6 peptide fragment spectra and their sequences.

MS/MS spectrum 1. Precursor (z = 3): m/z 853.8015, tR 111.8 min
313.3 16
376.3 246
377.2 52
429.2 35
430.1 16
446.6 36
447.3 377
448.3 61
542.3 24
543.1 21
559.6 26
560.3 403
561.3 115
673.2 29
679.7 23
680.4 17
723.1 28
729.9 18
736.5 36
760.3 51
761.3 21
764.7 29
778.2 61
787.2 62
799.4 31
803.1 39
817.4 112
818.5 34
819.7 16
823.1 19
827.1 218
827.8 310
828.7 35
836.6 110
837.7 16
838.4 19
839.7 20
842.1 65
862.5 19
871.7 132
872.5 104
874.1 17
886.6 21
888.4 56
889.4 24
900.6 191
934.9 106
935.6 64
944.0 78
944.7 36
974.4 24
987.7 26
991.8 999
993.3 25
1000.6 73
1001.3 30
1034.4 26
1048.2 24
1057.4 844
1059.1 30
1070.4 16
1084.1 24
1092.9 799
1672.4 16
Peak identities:
- y1, 376.3
- y1 iso1, 377.2
- y2-H2O, 429.2
- y2, 447.3
- y2 iso1, 448.3
- y3 or b4, 560.3
- b10^2, 679.7
- b5, 723.1
- b11^2, 736.5
- y5, 760.3
- y5 iso1, 761.3
- y6-H2O, 799.4
- y6, 817.4
- y6 iso1, 818.5
- b13-H2O^2, 827.1
- b13^2, 836.6
- b14^2, 871.7
- y7, 888.4
- y7 iso1, 889.4
- b15^2, 900.6
- b16-H2O^2, 934.9
- b16^2, 944.0
- y8, 987.7
- b17-H2O^2 or y16-H2O^2, 991.8
- b18^2, 1057.4
- b19^2, 1092.9
ID: [TMT6plex]-SDAGYYIC[Carbamidomethyl]QALTVAGSILAK[TMT6plex]
Confidence in the match: 99%
Modifications: a TMT 6/10/11-plex tag on the N-terminus, carbamidomethylation on C8 and a TMT 6/10/11-plex tag on K20
Explained intensity: 77%
Precursor neutral mass: 2558.383 Da

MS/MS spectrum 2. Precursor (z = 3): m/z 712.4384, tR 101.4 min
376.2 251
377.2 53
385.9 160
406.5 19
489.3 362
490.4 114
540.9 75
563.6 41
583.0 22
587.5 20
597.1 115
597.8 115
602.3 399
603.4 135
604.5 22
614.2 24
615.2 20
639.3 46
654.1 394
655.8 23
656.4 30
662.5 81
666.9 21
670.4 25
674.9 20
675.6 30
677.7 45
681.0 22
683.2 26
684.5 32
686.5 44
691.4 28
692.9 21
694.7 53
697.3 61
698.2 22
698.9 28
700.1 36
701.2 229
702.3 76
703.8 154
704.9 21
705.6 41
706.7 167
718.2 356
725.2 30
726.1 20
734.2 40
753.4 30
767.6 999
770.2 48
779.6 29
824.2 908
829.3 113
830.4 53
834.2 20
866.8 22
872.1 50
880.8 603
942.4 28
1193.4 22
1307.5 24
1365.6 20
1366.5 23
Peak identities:
- y1, 376.2
- y1 iso1, 377.2
- b5^2 or b1, 385.9
- y2, 489.3
- y2 iso1, 490.4
- b8^2, 597.1
- y3, 602.3
- y3 iso1, 603.4
- b9^2, 654.1
- y4, 701.2
- y4 iso1, 702.3
- parent-H2O^3, 706.7
- b10^2, 718.2
- b11^2, 767.6
- b5, 770.2
- b12^2, 824.2
- y5, 829.3
- y5 iso1, 830.4
- b13^2, 880.8
- y6, 942.4
- b8, 1193.4
- y9, 1365.6
ID: [TMT6plex]-RTAPDYFLLQVLLK[TMT6plex]
Confidence in the match: 99%
Modifications: a TMT 6/10/11-plex tag on the N-terminus and a TMT 6/10/11-plex tag on K14
Explained intensity: 78%
Precursor neutral mass: 2134.293 Da

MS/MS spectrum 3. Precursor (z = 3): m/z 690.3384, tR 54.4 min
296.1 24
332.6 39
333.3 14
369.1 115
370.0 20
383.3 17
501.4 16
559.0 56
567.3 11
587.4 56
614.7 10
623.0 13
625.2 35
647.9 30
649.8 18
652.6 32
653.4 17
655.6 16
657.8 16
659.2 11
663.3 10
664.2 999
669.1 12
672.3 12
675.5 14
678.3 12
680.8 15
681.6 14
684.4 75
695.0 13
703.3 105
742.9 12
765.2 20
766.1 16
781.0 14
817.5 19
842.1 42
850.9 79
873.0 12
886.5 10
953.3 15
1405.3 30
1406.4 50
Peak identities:
- y6^2, 332.6
- y3, 369.1
- y3 iso1, 370.0
- b8^2, 559.0
- b9^2, 587.4
- b10^2, 652.6
- y6, 664.2
- parent-H2O^3, 684.4
- b11^2, 703.3
- b14^2, 850.9
- b11, 1405.3
ID: [TMT6plex]-DPTGC[Carbamidomethyl]LNEGMTPPTPPR
Confidence in the match: 90%
Modifications: a TMT 6/10/11-plex tag on the N-terminus and carbamidomethylation on C5
Explained intensity: 74%
Precursor neutral mass: 2067.993 Da

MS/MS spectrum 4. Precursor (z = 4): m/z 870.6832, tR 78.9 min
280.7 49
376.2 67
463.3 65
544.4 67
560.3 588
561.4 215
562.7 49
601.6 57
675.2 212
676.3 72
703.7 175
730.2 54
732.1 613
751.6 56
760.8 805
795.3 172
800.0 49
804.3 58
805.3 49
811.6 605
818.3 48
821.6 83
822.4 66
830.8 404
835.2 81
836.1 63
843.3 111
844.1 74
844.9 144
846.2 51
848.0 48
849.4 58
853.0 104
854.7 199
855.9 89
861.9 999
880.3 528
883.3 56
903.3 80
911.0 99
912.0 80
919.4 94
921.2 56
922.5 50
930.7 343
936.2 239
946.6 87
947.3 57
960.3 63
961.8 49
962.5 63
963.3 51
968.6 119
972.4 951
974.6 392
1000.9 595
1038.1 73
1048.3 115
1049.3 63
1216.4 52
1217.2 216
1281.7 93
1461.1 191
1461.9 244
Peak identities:
- y3^2, 280.7
- y1, 376.2
- y2, 463.3
- y3, 560.3
- y3 iso1, 561.4
- y4, 675.2
- y4 iso1, 676.3
- y8^2, 703.7
- b6, 730.2
- y9^2, 732.1
- y10^2, 760.8
- b13^2, 795.3
- y5, 804.3
- b14^2, 830.8
- b7, 843.3
- b15^2, 880.3
- y13^2, 911.0
- y6, 919.4
- b16^2, 930.7
- y14^2, 946.6
- b19^2, 1038.1
- y7, 1048.3
- y7 iso1, 1049.3
- b20^2, 1216.4
- b24^2, 1461.1
ID: [TMT6plex]-GGTVADLDEQDEEAVTTGGK[TMT6plex]EDEDPSK[TMT6plex]
Confidence in the match: 99%
Modifications: a TMT 6/10/11-plex tag on the N-terminus, a TMT 6/10/11-plex tag on K20 and a TMT 6/10/11-plex tag on K27
Explained intensity: 45%
Precursor neutral mass: 3478.704 Da

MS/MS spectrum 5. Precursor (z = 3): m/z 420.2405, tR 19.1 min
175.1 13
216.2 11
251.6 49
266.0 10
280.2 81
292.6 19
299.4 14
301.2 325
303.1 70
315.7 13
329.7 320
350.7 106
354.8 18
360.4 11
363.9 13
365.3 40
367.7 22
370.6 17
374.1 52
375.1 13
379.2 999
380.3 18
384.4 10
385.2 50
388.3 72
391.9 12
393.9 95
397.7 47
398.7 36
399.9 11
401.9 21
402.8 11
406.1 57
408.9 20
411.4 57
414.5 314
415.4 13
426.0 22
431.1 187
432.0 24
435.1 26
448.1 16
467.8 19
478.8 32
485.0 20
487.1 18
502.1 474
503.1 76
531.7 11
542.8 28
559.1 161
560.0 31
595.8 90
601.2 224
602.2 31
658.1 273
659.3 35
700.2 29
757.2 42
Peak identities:
- y4^2, 251.6
- b4^2, 280.2
- y5^2, 301.2
- y2, 303.1
- b5^2, 329.7
- y6^2, 350.7
- b2, 374.1
- b2 iso1, 375.1
- b6^2, 379.2
- y3 or b3, 431.1
- y4, 502.1
- y4 iso1, 503.1
- b9^2, 542.8
- b4, 559.1
- b4 iso1, 560.0
- y5, 601.2
- y5 iso1, 602.2
- b5, 658.1
- b5 iso1, 659.3
- y6, 700.2
- b6, 757.2
ID: [TMT6plex]-GSGQVVAQQR
Confidence in the match: 99%
Modifications: a TMT 6/10/11-plex tag on the N-terminus
Explained intensity: 73%
Precursor neutral mass: 1257.700 Da

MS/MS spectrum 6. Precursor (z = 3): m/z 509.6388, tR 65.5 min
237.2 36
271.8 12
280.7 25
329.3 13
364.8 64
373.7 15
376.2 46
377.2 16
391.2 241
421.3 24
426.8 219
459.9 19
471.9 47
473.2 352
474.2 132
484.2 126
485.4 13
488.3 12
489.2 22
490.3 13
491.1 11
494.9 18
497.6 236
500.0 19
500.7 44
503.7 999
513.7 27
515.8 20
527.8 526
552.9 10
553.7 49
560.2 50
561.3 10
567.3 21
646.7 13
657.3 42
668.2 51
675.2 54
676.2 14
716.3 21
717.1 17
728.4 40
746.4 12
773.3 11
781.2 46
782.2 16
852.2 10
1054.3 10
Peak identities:
- y2^2, 237.2
- y3^2, 280.7
- y5-H2O^2, 364.8
- y1, 376.2
- y1 iso1, 377.2
- b5^2, 391.2
- y6-H2O^2, 421.3
- b6^2, 426.8
- y2, 473.2
- y2 iso1, 474.2
- b7^2, 484.2
- parent-H2O^3, 503.7
- b8^2, 527.8
- y3, 560.2
- y3 iso1, 561.3
- b9-H2O^2, 567.3
- y4-H2O, 657.3
- b4, 668.2
- y4, 675.2
- y4 iso1, 676.2
- b5, 781.2
- b5 iso1, 782.2
ID: [TMT6plex]-MPPLIADSPK[TMT6plex]
Confidence in the match: 99%
Modifications: a TMT 6/10/11-plex tag on the N-terminus and a TMT 6/10/11-plex tag on K10
Explained intensity: 81%
Precursor neutral mass: 1525.895 Da

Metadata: Origin (species): Mus musculus. Enzymatic digestion was performed using trypsin. How were the ions fragmented? By CID. Fragment m/z values are accurate only to about 0.5.